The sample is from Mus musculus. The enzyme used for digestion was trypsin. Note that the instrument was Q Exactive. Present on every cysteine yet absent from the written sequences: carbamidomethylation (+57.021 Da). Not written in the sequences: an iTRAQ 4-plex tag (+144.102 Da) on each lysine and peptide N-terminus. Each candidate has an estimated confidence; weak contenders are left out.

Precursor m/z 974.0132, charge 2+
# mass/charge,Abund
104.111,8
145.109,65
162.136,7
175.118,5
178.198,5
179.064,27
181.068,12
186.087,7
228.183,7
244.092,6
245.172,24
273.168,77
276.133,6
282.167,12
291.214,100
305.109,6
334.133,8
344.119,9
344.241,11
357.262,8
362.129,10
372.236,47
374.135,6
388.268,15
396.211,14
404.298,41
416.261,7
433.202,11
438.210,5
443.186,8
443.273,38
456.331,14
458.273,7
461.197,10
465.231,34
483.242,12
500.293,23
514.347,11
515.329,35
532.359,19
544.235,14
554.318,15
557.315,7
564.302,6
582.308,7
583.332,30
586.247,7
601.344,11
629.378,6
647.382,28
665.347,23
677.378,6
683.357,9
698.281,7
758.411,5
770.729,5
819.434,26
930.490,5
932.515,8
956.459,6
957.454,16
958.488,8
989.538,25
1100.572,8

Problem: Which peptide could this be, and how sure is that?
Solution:
#1 HGGSVTFQGIGDDQIK (almost certain)

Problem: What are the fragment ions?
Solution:
* 145.109 = intact tag
* 282.167 = b1
* 291.214 = y1
* 396.211 = b3
* 404.298 = y2
* 465.231 = b4-H2O
* 483.242 = b4
* 514.347 = y3-H2O
* 515.329 = y3-NH3
* 532.359 = y3
* 554.318 = a5
* 564.302 = b5-H2O
* 582.308 = b5
* 629.378 = y4-H2O
* 647.382 = y4
* 665.347 = b6-H2O
* 683.357 = b6
* 819.434 = y6
* 930.490 = a8
* 932.515 = y7
* 958.488 = b8
* 989.538 = y8
* 1100.572 = y9-NH3

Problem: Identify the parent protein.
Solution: Testis specific basic protein (Tsbp1, Q3V0M8), residues 208 to 223.

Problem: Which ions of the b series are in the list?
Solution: b1, b3, b4, b5, b6 and b8.